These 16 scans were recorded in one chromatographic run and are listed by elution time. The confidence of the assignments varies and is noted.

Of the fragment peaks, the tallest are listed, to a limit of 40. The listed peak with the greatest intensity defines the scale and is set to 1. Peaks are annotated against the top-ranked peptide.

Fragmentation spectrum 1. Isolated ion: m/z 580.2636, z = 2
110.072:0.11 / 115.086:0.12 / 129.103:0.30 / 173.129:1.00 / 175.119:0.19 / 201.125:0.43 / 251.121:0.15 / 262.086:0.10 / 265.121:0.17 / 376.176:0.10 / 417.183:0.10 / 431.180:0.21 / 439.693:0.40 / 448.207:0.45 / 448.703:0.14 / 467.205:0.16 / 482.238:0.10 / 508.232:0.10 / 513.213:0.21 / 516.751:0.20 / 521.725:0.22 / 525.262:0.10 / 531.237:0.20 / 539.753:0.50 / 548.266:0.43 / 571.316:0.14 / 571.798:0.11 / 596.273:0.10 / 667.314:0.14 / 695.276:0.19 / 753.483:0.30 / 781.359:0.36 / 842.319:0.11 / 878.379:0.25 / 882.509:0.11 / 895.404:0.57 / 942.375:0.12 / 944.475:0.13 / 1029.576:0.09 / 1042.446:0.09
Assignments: {"imm. H": 110.072, "a2": 173.129, "b2": 201.125, "internal NM(+15.99)": 262.086, "y2": 265.121, "b9-NH3 2+": 439.693, "b9 2+": 448.207, "b5": 482.238, "b10-NH3 2+": 513.213, "b10 2+": 521.725, "p-CH4SO 2+": 548.266, "b6": 596.273, "b7": 667.314, "b8": 781.359, "b9-NH3": 878.379, "b9": 895.404, "y9-NH3": 942.375, "b10": 1042.446}
Putative peptide: SLGSHNANNM(+15.99)V - 99%
Intensity explained: 58%
Observed mass: 1158.513 Da
Peptide ends: one end was not made by the enzyme

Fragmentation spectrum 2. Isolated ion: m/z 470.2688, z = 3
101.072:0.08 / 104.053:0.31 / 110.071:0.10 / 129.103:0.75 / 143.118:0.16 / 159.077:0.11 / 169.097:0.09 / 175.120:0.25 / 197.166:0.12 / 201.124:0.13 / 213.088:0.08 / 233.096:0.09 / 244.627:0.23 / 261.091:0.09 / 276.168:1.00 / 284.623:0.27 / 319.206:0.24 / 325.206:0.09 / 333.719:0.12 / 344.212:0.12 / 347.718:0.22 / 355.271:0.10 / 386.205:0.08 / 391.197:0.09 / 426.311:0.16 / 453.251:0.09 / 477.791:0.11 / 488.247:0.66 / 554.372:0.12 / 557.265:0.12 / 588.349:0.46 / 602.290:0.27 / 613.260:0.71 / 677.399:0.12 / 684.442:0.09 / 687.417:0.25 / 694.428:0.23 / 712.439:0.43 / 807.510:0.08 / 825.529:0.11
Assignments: {"imm. Q": 101.072, "y1": 175.120, "internal PD": 213.088, "y4 2+": 244.627, "y2": 276.168, "b6 2+": 319.206, "b7 2+": 347.718, "b3": 355.271, "y3": 391.197, "b4": 426.311, "y4": 488.247, "b5": 554.372, "y5": 602.290, "b7-NH3": 677.399, "b7": 694.428, "b8": 807.510}
Putative peptide: KILAQT(-18.01)GINPDTR - 90%
Intensity explained: 44%
Observed mass: 1407.785 Da

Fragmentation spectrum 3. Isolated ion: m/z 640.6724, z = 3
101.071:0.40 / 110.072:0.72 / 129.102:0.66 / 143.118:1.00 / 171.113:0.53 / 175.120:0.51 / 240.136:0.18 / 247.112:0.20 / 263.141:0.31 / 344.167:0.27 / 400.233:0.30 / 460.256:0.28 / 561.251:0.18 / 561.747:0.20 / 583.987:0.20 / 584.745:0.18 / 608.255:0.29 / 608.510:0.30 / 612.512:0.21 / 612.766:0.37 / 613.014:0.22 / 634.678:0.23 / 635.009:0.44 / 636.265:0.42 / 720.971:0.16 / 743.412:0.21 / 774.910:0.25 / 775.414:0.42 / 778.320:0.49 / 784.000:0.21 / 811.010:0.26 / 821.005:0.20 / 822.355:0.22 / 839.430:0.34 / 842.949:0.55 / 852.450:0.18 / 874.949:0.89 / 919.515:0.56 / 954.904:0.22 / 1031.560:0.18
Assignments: {"a2": 143.118, "b2": 171.113, "y1": 175.120, "y14 2+": 774.910, "y14 2+ 13C": 775.414, "y15 2+": 839.430, "y16-CH4SO 2+": 842.949, "y16 2+": 874.949, "y9": 1031.560}
Putative peptide: AVAEGM(+15.99)VTLKEDGIDKAR as its M+1 isotope - 80%; or other - 20%
Observed mass: 1918.995 Da (M+1 peak)

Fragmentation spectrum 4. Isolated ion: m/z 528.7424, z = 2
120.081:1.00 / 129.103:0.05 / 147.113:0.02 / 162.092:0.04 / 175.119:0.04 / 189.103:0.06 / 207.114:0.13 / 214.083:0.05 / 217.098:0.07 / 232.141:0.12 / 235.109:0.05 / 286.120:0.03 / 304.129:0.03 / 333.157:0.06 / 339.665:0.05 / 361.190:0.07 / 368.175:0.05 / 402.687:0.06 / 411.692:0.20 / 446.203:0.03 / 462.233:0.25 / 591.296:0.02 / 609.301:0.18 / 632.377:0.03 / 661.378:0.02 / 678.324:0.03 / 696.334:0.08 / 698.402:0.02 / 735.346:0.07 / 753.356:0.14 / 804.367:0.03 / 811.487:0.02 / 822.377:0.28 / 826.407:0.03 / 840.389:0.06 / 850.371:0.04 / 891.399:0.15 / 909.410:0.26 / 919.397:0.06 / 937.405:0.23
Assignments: {"imm. F": 120.081, "y1": 175.119, "a2": 207.114, "internal SS(-18.01)G": 214.083, "b2-H2O": 217.098, "y2": 232.141, "b2": 235.109, "b3-H2O": 286.120, "b3": 304.129, "y6-H2O 2+": 339.665, "y7-H2O 2+": 368.175, "y8-H2O 2+": 402.687, "y8 2+": 411.692, "y9-H2O 2+": 446.203, "y4": 462.233, "y5-H2O": 591.296, "y5": 609.301, "y6-H2O": 678.324, "y6": 696.334, "y7-H2O": 735.346, "y7": 753.356, "y8-H2O": 804.367, "y8": 822.377, "y9-H2O": 891.399, "y9": 909.410}
Putative peptide: FSS(-18.01)GSFTEGR - 85%; or other - 15%
Intensity explained: 81%
Observed mass: 1055.470 Da

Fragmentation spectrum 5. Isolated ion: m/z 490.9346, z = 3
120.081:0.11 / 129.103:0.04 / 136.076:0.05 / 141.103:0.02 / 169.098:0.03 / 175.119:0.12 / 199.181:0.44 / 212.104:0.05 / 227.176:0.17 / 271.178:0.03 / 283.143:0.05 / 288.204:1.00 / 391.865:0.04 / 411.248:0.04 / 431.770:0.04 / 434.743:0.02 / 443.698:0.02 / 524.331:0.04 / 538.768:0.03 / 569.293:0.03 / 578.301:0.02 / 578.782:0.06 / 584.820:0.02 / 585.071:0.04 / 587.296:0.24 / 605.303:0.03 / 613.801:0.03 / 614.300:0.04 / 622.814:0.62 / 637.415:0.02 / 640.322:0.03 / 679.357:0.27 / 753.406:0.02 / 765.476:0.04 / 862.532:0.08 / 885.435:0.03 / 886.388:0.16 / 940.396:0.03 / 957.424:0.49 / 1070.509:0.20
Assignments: {"internal AP-CO": 141.103, "internal AP": 169.098, "y1": 175.119, "a2": 199.181, "b2": 227.176, "y2-NH3": 271.178, "y2": 288.204, "y8 3+": 391.865, "y7 2+": 538.768, "y8-NH3 2+": 578.782, "y8 2+": 587.296, "y4": 605.303, "y9-NH3 2+": 614.300, "y9 2+": 622.814, "y10 2+": 679.357, "internal PWREW(+15.99)D": 886.388}
Putative peptide: IIAPWREW(+15.99)DIR - 65%; or IIAPW(+15.99)REWDIR - 5%; or other - 30%
The peaks do not settle the modification site.
Observed mass: 1469.782 Da

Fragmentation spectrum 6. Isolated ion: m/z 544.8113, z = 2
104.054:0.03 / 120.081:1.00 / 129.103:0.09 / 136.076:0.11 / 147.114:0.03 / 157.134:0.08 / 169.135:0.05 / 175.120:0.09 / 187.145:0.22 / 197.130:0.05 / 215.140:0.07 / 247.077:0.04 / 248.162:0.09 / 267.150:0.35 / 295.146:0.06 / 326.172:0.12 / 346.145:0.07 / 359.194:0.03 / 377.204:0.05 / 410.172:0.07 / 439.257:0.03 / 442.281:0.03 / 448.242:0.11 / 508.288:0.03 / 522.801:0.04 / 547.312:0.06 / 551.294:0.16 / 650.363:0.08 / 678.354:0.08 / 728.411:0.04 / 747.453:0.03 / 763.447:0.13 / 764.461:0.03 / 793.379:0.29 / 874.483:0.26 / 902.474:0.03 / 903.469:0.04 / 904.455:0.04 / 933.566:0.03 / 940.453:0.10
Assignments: {"imm. Y": 136.076, "y1": 175.120, "a2": 187.145, "b2-H2O": 197.130, "b2": 215.140, "b3": 326.172, "b4": 439.257, "y5": 551.294, "y6": 650.363, "y7": 763.447, "y8": 874.483}
Putative peptide: TLE(-18.01)LVGVGYR - 90%
Intensity explained: 30%
Observed mass: 1087.608 Da

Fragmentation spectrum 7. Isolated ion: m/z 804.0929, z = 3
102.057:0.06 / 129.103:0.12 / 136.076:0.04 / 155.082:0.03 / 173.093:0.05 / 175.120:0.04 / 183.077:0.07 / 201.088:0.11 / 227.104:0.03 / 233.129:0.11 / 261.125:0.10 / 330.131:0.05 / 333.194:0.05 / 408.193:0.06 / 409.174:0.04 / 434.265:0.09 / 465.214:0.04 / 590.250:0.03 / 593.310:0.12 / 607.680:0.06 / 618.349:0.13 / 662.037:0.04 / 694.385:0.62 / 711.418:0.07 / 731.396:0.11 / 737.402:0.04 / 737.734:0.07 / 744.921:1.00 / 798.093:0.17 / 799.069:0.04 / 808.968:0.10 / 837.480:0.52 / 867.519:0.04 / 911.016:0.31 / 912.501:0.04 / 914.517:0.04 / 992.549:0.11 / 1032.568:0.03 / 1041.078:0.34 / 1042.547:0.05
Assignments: {"imm. E": 102.057, "imm. Y": 136.076, "internal PG": 155.082, "a2": 173.093, "y1": 175.120, "b2-H2O": 183.077, "b2": 201.088, "internal EP": 227.104, "internal PY-CO": 233.129, "internal PY": 261.125, "b3": 330.131, "internal FGK": 333.194, "internal PYF": 408.193, "b4-H2O": 409.174, "y7 2+": 434.265, "internal PYFG": 465.214, "b5": 590.250, "internal PYFGK": 593.310, "y11 2+": 618.349, "y6-NH3": 694.385, "y6": 711.418, "y20 3+": 737.402, "y20 3+ 13C": 737.734, "y14 2+": 744.921, "p-H2O 3+": 798.093, "y15 2+": 808.968, "y16 2+": 837.480, "y7": 867.519, "y17 2+": 911.016, "y18 2+": 992.549, "y19-NH3 2+": 1032.568, "y19 2+": 1041.078}
Putative peptide: EAEPYFGKPGVPGVDRPPTQLR - 99%
Intensity explained: 90%
Observed mass: 2409.257 Da
Peptide ends: one end was not made by the enzyme

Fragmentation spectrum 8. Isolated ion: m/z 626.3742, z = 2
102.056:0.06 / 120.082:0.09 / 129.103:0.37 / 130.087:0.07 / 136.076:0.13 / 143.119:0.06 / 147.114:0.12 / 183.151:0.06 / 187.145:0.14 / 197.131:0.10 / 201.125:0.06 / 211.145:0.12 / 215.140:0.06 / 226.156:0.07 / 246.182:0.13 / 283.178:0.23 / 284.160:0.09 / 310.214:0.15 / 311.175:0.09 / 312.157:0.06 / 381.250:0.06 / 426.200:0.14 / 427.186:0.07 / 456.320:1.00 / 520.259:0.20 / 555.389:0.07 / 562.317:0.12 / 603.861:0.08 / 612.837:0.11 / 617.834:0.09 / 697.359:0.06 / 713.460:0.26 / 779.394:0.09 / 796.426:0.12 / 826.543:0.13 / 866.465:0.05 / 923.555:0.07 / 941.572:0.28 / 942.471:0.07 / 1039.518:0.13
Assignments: {"y1-H2O": 129.103, "y1-NH3": 130.087, "y1": 147.114, "internal PL-CO": 183.151, "internal T(-18.01)L": 197.131, "internal LS": 201.125, "internal PL": 211.145, "y2": 246.182, "a3": 283.178, "internal VPL": 310.214, "b3": 311.175, "internal T(-18.01)LD": 312.157, "internal AVPL": 381.250, "b4": 426.200, "y4": 456.320, "y5": 555.389, "b7": 697.359, "y7": 713.460, "b8-NH3": 779.394, "b8": 796.426, "y8": 826.543, "y9-H2O": 923.555, "y9": 941.572}
Putative peptide: NT(-18.01)LDLSAVPLVK - 65%; or NTLD(-18.01)LSAVPLVK - 25%; or other - 10%
The peaks do not settle the modification site.
Observed mass: 1250.734 Da

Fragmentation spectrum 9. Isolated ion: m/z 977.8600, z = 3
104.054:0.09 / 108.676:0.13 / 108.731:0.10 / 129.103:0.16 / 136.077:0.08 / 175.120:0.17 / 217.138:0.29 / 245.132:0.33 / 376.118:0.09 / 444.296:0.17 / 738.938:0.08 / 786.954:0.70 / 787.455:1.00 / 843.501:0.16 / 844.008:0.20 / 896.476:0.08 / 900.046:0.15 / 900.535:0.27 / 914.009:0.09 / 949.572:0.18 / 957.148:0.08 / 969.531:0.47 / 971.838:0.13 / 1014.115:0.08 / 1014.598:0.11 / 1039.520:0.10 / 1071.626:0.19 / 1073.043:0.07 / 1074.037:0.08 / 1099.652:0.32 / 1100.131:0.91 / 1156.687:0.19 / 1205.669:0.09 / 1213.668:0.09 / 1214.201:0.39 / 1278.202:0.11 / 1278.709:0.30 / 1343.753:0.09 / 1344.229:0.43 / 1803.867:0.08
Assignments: {"imm. M": 104.054, "y1": 175.120, "a2": 217.138, "b2": 245.132, "internal MED": 376.118, "y4": 444.296, "y14 2+": 786.954, "y14 2+ 13C": 787.455, "y15 2+": 843.501, "y15 2+ 13C": 844.008, "y16 2+": 900.046, "y17 2+": 949.572, "p-H2O 3+": 971.838, "y18 2+": 1014.115, "y19 2+": 1071.626, "y20 2+": 1100.131, "y21 2+": 1156.687, "y11-NH3": 1205.669, "y22 2+": 1214.201, "y23 2+": 1278.709, "y24 2+": 1344.229}
Putative peptide: MLMEDLGN(+0.98)EVILPPRPSKHTLDLGVR - 85%; or other - 15%
Intensity explained: 71%
Observed mass: 2930.558 Da

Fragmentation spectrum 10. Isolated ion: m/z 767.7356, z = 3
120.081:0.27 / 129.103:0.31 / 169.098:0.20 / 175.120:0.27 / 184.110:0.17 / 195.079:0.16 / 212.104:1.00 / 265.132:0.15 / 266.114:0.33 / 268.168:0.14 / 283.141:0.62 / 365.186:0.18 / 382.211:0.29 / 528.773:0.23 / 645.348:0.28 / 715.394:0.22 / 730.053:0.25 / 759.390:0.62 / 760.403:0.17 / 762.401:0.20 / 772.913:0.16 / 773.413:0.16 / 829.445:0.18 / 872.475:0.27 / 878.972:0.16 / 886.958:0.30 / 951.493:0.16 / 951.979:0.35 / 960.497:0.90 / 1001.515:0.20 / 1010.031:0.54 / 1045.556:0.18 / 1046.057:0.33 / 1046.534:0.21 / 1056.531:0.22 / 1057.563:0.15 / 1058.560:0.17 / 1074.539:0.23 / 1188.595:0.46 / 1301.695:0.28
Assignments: {"imm. F": 120.081, "internal PA": 169.098, "y1": 175.120, "a2": 184.110, "b2-NH3": 195.079, "b2": 212.104, "b3-H2O": 265.132, "b3-NH3": 266.114, "internal PAV": 268.168, "b3": 283.141, "b4-NH3": 365.186, "b4": 382.211, "y5": 645.348, "y11 2+": 715.394, "y6": 759.390, "y12 2+": 772.913, "y12 2+ 13C": 773.413, "y13 2+": 829.445, "y7": 872.475, "y14 2+": 886.958, "y15-H2O 2+": 951.493, "y15-NH3 2+": 951.979, "y15 2+": 960.497, "y16-NH3 2+": 1001.515, "y16 2+": 1010.031, "y17 2+": 1045.556, "y17 2+ 13C": 1046.057, "y8": 1074.539, "y9": 1188.595, "y10": 1301.695}
Putative peptide: NPAVFDLDKLNW(+15.99)LNGHYIR - 70%; or other - 30%
Observed mass: 2300.185 Da

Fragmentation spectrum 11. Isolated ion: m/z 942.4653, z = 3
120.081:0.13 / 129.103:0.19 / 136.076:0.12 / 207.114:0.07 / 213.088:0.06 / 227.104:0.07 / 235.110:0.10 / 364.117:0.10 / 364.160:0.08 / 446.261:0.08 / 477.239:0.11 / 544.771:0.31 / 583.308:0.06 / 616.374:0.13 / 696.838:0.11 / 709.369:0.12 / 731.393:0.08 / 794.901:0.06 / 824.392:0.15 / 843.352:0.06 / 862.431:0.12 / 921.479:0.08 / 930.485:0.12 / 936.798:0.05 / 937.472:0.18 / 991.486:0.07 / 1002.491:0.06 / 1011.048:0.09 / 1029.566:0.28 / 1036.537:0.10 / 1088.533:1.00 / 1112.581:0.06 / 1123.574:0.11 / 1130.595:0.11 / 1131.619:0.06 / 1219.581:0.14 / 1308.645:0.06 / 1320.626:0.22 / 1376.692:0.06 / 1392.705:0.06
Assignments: {"y1-H2O": 129.103, "imm. Y": 136.076, "a2": 207.114, "internal PD": 213.088, "internal PE": 227.104, "b2": 235.110, "internal TM(+15.99)D": 364.117, "y4": 446.261, "b4": 477.239, "y10 2+": 544.771, "y6": 616.374, "b12 2+": 696.838, "y7": 731.393, "b14-H2O 2+": 794.901, "y8": 862.431, "b8": 930.485, "p-NH3 3+": 936.798, "y9": 991.486, "b9": 1029.566, "y10": 1088.533, "b10-H2O": 1112.581, "b10": 1130.595, "y11": 1219.581, "y12": 1320.626}
Putative peptide: YAELKPDIVTM(+15.99)DITMPEMDGIEAVK - 99%
Intensity explained: 72%
Observed mass: 2824.374 Da
Peptide ends: one end was not made by the enzyme

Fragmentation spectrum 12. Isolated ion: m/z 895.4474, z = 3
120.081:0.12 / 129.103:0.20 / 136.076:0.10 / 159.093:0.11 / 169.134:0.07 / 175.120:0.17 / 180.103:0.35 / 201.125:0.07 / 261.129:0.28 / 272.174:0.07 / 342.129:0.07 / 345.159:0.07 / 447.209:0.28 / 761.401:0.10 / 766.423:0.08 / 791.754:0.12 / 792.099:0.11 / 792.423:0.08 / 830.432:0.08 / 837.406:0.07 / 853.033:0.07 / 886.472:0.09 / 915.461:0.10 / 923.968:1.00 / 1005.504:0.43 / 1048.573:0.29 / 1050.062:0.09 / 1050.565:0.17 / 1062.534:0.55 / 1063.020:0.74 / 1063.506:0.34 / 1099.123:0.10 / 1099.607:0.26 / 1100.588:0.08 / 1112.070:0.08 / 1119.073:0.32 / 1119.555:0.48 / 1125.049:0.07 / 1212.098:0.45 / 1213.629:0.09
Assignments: {"imm. F": 120.081, "imm. Y": 136.076, "imm. W": 159.093, "y1": 175.120, "b2": 261.129, "b3": 447.209, "y13 2+": 761.401, "b6": 837.406, "y16-NH3 2+": 915.461, "y16 2+": 923.968, "y17 2+": 1005.504, "y18 2+": 1062.534, "y19 2+": 1119.073, "y20 2+": 1212.098}
Putative peptide: LM(+15.99)WLNYPNNPVAVSANREFFER as its M+1 isotope - 90%
Intensity explained: 49%
Observed mass: 2683.320 Da (M+1 peak)

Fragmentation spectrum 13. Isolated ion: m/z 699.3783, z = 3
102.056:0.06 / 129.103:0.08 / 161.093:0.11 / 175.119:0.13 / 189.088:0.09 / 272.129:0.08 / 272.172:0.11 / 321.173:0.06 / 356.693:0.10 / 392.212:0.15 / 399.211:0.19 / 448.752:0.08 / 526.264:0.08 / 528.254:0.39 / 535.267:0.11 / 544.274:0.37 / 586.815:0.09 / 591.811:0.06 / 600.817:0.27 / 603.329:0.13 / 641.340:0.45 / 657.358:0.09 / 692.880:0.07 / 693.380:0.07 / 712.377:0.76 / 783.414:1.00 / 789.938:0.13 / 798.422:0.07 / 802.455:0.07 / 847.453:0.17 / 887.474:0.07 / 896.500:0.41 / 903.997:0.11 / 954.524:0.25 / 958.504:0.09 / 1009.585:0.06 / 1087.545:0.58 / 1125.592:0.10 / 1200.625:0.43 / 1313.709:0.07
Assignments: no assignments
Putative peptide: none found
Observed mass: 2095.113 Da

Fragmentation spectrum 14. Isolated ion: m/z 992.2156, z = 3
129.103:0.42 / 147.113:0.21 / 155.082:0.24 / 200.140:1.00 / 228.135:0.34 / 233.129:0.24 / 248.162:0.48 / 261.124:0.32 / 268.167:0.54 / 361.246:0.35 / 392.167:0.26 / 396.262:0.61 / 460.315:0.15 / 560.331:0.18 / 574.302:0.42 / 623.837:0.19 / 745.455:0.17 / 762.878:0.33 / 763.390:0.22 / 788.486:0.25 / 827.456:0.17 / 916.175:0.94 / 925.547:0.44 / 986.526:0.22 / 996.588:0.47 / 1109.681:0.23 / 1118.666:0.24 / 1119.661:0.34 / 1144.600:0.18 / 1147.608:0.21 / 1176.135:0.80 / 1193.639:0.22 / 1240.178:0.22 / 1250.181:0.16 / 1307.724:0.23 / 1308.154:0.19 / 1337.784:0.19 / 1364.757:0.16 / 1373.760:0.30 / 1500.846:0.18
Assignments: {"y1-H2O": 129.103, "y1": 147.113, "a2": 200.140, "b2": 228.135, "y2": 248.162, "internal IPG": 268.167, "y3": 361.246, "internal PGIK": 396.262, "y4": 460.315, "y7": 788.486, "y8": 925.547, "p-NH3 3+": 986.526, "y9": 996.588, "y10": 1109.681, "y12": 1337.784}
Putative peptide: NIPGIKPM(+15.99)SADGLNVNDLLAHNTLVITK - 20%; or NIP(+15.99)GIKPMSADGLNVNDLLAHNTLVITK - 20%; or other - 60%
The peaks do not settle the modification site.
Observed mass: 2973.625 Da

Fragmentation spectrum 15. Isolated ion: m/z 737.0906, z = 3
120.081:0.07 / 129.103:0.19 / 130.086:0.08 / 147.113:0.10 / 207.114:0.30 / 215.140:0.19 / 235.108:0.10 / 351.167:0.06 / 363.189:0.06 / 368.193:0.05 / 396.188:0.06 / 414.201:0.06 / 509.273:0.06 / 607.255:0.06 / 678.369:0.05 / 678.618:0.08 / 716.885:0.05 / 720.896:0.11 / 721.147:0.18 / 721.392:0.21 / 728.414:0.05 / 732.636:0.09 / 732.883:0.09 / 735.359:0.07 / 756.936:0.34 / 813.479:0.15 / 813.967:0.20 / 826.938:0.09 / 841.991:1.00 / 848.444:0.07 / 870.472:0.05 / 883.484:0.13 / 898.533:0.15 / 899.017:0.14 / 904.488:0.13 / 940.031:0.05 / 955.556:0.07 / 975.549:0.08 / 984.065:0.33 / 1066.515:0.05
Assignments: {"a2": 215.140, "b4-H2O": 396.188, "b4": 414.201, "b5-H2O": 509.273, "y14 2+": 756.936, "y15 2+": 813.479, "y16 2+": 841.991, "y17 2+": 898.533, "y18 2+": 955.556, "y19-NH3 2+": 975.549, "y19 2+": 984.065}
Putative peptide: E(+14.02)VGNIGLGNAVTSLAQLINRR - 40%; or other - 60%
Observed mass: 2208.250 Da

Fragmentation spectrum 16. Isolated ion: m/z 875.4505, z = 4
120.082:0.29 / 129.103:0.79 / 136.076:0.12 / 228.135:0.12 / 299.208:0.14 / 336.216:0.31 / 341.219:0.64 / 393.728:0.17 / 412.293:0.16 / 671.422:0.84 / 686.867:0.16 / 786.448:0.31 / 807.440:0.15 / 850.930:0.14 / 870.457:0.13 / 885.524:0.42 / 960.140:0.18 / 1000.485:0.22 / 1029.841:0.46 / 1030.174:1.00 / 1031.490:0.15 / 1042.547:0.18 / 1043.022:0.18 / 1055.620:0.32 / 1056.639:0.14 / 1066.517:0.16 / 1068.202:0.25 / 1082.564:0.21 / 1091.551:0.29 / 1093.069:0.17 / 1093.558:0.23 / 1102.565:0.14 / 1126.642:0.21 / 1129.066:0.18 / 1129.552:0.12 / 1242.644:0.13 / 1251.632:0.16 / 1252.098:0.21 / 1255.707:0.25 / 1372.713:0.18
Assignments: {"imm. F": 120.082, "imm. Y": 136.076, "b3": 299.208, "y6 2+": 336.216, "internal AGIV": 341.219, "y7 2+": 393.728, "b4": 412.293, "y6": 671.422, "y7": 786.448, "y15 2+": 807.440, "y8": 885.524, "b19 2+": 1000.485, "y29 3+": 1029.841, "y29 3+ 13C": 1030.174, "y10": 1055.620, "y12": 1255.707}
Putative peptide: VKALPDGMGFNALTGEYVNMIEAGIVDPAKVTR and a sodium ion in place of a proton (+21.982 Da), position not fixed by the fragments - 40%; or other - 60%
Observed mass: 3497.773 Da

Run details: In terms of species, the sample is from Desulfofundulus sp. TPOSR. Experimental condition: strain: TPOSR (DSM 110707); genome: GCF_011393055.1; material: cells; treatment: lactate (20 mM) as electron donor; time: mid-exponential phase. Proteolysis: trypsin. The fragmentation method was HCD, and the measurements were made on Orbitrap Exploris 480.